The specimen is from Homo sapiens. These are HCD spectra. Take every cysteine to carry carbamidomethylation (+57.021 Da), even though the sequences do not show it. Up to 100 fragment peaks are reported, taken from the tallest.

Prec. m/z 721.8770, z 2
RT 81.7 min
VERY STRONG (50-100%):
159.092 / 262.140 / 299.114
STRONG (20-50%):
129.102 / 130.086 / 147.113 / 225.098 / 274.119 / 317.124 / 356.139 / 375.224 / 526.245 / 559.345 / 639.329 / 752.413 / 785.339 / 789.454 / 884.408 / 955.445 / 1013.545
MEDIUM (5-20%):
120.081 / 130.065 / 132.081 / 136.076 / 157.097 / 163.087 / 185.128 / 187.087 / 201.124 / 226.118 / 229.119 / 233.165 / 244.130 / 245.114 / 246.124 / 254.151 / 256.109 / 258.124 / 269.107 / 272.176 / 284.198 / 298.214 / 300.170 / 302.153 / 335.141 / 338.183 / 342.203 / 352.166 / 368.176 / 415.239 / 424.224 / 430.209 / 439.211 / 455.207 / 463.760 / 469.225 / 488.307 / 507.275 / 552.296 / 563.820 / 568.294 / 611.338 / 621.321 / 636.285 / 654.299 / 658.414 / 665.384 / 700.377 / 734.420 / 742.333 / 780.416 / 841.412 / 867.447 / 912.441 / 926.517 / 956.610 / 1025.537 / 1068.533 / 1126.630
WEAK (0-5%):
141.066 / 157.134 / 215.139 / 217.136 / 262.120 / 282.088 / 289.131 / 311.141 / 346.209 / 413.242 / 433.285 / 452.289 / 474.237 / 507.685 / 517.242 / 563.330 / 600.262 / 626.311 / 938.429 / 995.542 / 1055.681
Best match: (carb)-SWISHMVALLDK
Confidence: 99%
Other contenders: none
Modified residues: carbamylation on the N-terminus | Molecular formula: C65H103N17O18S | Precursor mass error: +0.5 ppm | Bond coverage: 10 of 11 | Taxon: Homo sapiens | Order not shown by the fragments: S1-W2
Assigned peaks:
147.113 y1
262.140 y2
375.224 y3
488.307 y4
559.345 y5
658.414 y6
789.454 y7
926.517 y8
463.760 y8^2
1013.545 y9
507.275 y9^2
1126.630 y10
563.820 y10^2
317.124 b2
430.209 b3
517.242 b4
654.299 b5
785.339 b6
884.408 b7
955.445 b8
1068.533 b9
129.102 y1-H2O
130.086 y1-NH3
244.130 y2-H2O
245.114 y2-NH3
995.542 y9-H2O
299.114 b2-H2O
636.285 b5-H2O
469.225 b8-H2O^2
289.131 a2
157.134 AL-CO internal
185.128 AL internal
201.124 IS internal
225.098 SH internal
229.119 LD internal
269.107 HM internal
272.176 WI-CO internal
284.198 VAL internal
298.214 ALL internal
300.170 WI internal
302.153 MVA internal
338.183 ISH internal
342.203 LLD internal
356.139 SHM internal
368.176 HMV internal
413.242 ALLD internal
415.239 MVAL internal
439.211 HMVA internal
455.207 SHMV internal
159.092 imm. W